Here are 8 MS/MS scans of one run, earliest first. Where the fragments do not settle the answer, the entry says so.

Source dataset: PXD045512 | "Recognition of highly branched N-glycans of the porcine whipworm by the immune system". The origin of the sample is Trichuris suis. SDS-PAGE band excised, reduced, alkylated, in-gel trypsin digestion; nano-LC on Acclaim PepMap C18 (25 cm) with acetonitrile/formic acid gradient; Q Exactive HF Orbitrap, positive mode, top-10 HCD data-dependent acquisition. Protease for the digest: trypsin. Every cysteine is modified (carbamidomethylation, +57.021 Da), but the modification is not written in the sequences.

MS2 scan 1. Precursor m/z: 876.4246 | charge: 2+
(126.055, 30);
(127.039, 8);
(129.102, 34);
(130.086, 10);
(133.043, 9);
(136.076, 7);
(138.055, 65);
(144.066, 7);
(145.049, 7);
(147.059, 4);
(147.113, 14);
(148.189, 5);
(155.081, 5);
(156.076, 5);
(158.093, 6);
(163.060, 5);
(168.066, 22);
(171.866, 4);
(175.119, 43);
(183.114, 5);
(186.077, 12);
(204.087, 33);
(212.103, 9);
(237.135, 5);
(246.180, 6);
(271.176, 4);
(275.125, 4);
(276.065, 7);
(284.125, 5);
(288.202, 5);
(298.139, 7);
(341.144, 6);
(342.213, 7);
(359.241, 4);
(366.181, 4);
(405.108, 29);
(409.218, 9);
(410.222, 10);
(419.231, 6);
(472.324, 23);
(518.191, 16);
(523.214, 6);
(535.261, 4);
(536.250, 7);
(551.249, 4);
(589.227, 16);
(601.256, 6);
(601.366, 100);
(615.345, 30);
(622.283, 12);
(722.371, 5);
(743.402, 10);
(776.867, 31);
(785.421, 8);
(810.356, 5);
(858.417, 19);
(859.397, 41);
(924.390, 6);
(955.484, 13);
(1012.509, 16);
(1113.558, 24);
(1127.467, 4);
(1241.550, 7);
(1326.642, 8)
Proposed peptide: GPEAANVTGPDGAPVQGSK
How sure: highly likely, 90%
Chemical formula: C73H118N22O28
Share of listed intensity explained: 24%
Measured neutral mass: 1750.835 Da
Fragment ions: 129.10: y1-H2O; 615.35: y6; 1113.56: y12; 858.42: y9; 1012.51: y11; 147.11: y1; 955.48: y10; 622.28: b7-NH3; 743.40: y8; 130.09: y1-NH3; 1326.64: y14; 523.21: b6-NH3; 419.23: y4; 284.13: b3; 155.08: b2

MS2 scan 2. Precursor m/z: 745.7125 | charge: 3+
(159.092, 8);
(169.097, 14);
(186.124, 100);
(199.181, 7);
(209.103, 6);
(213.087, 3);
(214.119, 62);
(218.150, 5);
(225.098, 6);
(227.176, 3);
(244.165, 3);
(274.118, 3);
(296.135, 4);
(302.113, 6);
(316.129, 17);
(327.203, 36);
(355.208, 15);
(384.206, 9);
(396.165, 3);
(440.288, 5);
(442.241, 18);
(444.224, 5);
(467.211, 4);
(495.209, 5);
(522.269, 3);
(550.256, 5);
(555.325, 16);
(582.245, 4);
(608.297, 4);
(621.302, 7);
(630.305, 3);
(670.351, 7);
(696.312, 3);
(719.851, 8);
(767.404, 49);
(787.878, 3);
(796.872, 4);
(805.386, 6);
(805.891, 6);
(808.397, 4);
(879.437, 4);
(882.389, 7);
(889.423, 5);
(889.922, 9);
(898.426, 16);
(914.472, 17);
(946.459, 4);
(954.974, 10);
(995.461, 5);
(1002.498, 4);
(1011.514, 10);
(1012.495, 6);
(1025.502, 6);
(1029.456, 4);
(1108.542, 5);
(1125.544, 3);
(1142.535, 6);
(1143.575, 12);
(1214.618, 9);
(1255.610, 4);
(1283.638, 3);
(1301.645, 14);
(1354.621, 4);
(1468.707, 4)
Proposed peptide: NVIIWGNHSATQFPDISHAK
How sure: almost certain, 99%
Chemical formula: C101H151N29O29
Share of listed intensity explained: 79%
Protein match: Malate dehydrogenase (M513_08209, A0A085N797)
Measured neutral mass: 2234.116 Da
Fragment ions: 186.12: a2; 214.12: b2; 767.40: y7; 327.20: b3; 442.24: y4; 914.47: y8; 898.43: y16²⁺; 555.33: y5; 355.21: y3; 1301.65: y12; 1143.58: y10; 954.97: y17²⁺; 1011.51: y18²⁺; 384.21: y7²⁺; 1214.62: y11; 889.92: y16-NH3²⁺; 159.09: imm W; 719.85: y13²⁺; 670.35: y6; 199.18: II-CO internal; 621.30: PDISHA internal; 805.89: y15²⁺+i; 1025.50: y9-NH3; 225.10: HS internal; 209.10: HA internal; 805.39: y15²⁺; 218.15: y2; 440.29: b4; 495.21: WGNH internal; 889.42: y16-H2O²⁺; 946.46: y17-NH3²⁺; 1002.50: y18-H2O²⁺; 296.14: HSA internal; 796.87: y15-NH3²⁺; 227.18: II internal; 213.09: PD internal; 396.17: GNHS internal; 1283.64: y12-H2O

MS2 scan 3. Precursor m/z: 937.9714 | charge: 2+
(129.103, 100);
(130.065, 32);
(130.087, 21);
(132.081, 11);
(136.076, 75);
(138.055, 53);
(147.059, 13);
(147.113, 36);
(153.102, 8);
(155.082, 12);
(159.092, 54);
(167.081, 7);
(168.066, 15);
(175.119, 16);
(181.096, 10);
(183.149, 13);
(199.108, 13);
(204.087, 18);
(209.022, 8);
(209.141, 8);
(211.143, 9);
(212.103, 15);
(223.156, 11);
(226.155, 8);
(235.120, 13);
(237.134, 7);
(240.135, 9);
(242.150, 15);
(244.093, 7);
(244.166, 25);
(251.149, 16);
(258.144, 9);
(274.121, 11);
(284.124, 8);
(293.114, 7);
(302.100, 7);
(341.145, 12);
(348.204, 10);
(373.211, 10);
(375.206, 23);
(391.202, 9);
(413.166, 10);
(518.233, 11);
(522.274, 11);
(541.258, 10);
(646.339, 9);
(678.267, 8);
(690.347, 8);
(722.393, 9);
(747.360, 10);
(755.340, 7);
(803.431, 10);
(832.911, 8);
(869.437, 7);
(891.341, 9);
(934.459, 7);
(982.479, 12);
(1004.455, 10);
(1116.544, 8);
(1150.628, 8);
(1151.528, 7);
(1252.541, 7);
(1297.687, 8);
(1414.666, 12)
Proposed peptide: IGDEYFTFVINDKDAK
How sure: more likely than not, 65%
Measured neutral mass: 1873.928 Da
Fragment ions: 129.10: y1-H2O; 136.08: imm Y; 147.11: y1; 130.09: y1-NH3; 1414.67: b12; 803.43: y7; 258.14: a3; 1297.69: y11; 153.10: b2-H2O; 1150.63: y10; 690.35: y6

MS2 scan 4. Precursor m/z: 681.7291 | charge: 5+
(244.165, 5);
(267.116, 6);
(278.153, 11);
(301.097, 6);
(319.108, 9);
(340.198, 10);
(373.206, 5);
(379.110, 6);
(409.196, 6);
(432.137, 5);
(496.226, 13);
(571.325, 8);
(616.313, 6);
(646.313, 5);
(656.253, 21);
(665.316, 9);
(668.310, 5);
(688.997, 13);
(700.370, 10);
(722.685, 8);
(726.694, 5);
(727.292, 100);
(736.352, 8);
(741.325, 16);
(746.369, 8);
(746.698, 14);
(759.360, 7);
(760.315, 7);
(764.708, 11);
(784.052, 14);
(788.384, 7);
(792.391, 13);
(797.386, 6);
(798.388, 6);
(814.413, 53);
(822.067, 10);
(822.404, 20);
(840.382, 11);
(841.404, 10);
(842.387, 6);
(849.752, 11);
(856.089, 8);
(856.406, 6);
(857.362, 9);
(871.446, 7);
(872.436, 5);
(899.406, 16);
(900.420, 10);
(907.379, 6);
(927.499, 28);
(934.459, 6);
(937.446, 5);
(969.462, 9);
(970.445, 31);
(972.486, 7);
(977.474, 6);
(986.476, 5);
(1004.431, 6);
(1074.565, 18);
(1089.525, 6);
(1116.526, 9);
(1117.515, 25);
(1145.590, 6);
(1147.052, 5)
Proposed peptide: TAPNKFEALATHDTM[+15.9949]VEVHGALNTIACSMMK
How sure: highly likely, 90%
Chemical formula: C144H234N40O47S4
Share of listed intensity explained: 40%
Measured neutral mass: 3403.609 Da
Fragment ions: 727.29: y6; 656.25: y5; 822.40: y15-H2O²⁺; 746.70: b21³⁺+i; 784.05: b22³⁺; 496.23: y4; 840.38: y7; 278.15: y2; 822.07: b23³⁺; 841.40: b8-H2O; 340.20: PNK internal; 319.11: ACS internal; 722.69: b20³⁺; 746.37: b21³⁺; 788.38: b7; 977.47: b18-H2O²⁺; 301.10: ACS-H2O internal; 409.20: y3; 379.11: CSM internal; 872.44: b16²⁺; 986.48: b18²⁺

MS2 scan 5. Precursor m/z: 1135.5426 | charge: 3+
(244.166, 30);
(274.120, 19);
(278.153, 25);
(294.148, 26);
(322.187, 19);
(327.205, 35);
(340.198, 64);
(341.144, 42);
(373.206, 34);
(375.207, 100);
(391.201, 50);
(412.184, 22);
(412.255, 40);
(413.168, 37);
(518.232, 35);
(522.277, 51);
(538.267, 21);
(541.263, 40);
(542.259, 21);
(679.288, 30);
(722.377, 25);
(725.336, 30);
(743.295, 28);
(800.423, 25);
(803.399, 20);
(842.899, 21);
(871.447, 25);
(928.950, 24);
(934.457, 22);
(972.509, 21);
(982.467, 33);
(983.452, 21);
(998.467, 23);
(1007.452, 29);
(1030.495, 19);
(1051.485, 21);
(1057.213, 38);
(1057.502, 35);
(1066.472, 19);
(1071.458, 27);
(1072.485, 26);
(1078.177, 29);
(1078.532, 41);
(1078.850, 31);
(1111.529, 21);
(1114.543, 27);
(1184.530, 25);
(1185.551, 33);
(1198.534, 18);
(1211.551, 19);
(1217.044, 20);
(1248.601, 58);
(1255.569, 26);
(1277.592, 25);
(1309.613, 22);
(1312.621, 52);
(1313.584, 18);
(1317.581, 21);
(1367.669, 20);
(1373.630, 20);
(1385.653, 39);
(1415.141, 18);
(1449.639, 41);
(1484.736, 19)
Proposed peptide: TAPNKFEALATHDTMVEVHGALNTIACSM[+15.9949]MK
How sure: about even, 45%
Also possible: TAPNKFEALATHDTMVEVHGALNTIACSMM[+15.9949]K [about even, 40%]
The doubt is over which residue is modified.
Measured neutral mass: 3403.606 Da
Fragment ions (first sequence): 340.20: PNK internal; 1248.60: y12-CH4SO; 1312.62: y12; 522.28: b10²⁺; 1449.64: y13; 1385.65: y13-CH4SO; 679.29: y6-CH4SO; 725.34: y13²⁺; 1078.18: y29³⁺; 743.30: y6; 1071.46: y9; 1255.57: y11; 278.15: y2; 1184.53: y10; 928.95: b17²⁺; 972.51: b9; 1373.63: y25²⁺; 1217.04: y22²⁺; 1484.74: y14-CH4SO

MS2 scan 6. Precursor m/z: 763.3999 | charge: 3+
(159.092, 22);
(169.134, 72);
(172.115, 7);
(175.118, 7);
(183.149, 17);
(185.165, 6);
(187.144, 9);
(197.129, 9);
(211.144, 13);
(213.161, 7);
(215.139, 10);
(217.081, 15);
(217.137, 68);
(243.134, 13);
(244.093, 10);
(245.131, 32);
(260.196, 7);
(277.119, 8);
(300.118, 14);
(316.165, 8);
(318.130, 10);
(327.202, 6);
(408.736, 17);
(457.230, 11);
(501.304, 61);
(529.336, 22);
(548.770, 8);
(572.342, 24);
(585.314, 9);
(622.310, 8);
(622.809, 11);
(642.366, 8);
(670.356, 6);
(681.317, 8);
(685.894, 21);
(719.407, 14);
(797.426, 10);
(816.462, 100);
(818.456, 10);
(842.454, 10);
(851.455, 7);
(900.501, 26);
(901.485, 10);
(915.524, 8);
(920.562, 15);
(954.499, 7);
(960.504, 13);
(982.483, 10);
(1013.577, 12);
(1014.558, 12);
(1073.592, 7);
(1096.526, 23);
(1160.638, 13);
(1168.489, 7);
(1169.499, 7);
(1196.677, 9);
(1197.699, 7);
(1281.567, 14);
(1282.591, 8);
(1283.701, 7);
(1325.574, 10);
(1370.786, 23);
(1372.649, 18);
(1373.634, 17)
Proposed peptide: LMTDTINEPIFLHSFPATLK
How sure: highly likely, 90%
Chemical formula: C106H166N24O30S
Share of listed intensity explained: 25%
Measured neutral mass: 2287.178 Da
Fragment ions: 217.14: a2; 245.13: b2; 900.50: y8; 1370.79: y12; 529.34: y5; 685.89: y12²⁺; 300.12: TDT-H2O internal; 1160.64: y10; 1013.58: y9; 318.13: TDT internal; 316.17: FPA internal; 260.20: y2

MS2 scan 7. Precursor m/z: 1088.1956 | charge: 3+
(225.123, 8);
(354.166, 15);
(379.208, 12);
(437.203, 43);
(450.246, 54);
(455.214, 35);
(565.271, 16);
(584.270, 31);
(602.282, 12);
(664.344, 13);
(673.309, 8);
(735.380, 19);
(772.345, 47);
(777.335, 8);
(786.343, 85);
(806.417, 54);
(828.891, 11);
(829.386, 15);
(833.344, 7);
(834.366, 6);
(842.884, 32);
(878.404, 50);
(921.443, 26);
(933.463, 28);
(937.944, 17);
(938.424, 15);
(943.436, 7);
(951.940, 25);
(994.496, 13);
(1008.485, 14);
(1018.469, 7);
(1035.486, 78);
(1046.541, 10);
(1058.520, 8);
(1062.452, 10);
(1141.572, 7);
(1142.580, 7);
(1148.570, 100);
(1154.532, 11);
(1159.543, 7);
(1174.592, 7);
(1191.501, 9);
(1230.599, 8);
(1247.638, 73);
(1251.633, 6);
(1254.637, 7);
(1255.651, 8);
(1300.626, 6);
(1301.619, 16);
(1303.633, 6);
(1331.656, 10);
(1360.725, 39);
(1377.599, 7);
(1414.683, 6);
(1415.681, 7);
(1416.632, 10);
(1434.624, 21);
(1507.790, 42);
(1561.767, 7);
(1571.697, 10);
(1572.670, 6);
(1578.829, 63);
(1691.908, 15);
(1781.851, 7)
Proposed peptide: ATVDEFPLCVHLVSDEFEQISSEALEAAR
How sure: about even, 60%
Measured neutral mass: 3261.565 Da
Fragment ions: 933.46: y9; 829.39: y8-NH3; 1046.54: y10; 1781.85: y16; 1174.59: y11; 1561.77: y14-H2O; 1303.63: y12; 1300.63: y23²⁺

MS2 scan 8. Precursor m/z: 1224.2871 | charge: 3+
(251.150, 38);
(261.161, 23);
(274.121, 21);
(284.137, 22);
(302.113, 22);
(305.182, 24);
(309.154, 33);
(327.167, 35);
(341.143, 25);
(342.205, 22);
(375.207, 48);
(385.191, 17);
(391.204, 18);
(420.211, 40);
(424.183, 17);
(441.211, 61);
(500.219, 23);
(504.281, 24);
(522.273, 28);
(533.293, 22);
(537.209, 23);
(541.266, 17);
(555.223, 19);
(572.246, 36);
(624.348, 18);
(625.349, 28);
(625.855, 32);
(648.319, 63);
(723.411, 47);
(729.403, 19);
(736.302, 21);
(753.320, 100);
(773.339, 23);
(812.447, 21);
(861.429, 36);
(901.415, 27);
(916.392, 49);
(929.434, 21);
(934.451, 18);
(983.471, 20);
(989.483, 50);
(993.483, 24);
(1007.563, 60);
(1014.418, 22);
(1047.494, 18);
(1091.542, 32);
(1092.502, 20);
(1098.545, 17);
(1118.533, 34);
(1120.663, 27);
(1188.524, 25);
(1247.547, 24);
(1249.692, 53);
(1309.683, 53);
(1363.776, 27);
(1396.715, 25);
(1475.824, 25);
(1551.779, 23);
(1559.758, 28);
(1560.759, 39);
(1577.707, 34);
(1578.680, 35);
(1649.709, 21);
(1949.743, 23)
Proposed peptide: HLPYLVANVIELLDLDGFASDEQEGANVDLDASK
How sure: highly likely, 90%
Chemical formula: C162H252N40O57
Share of listed intensity explained: 34%
Protein match: AAA+ ATPase domain-containing protein (M513_03563, A0A085NPB7)
Measured neutral mass: 3669.839 Da
Fragment ions: 648.32: y6; 1007.56: b9; 1249.69: b11; 989.48: y10; 723.41: b6; 420.21: y4; 1560.76: b29-H2O²⁺; 251.15: b2; 861.43: y8; 1577.71: y15; 1118.53: y11; 625.86: b11²⁺+i; 625.35: b11²⁺; 1120.66: b10; 504.28: b9²⁺; 305.18: y3; 533.29: y5; 624.35: b5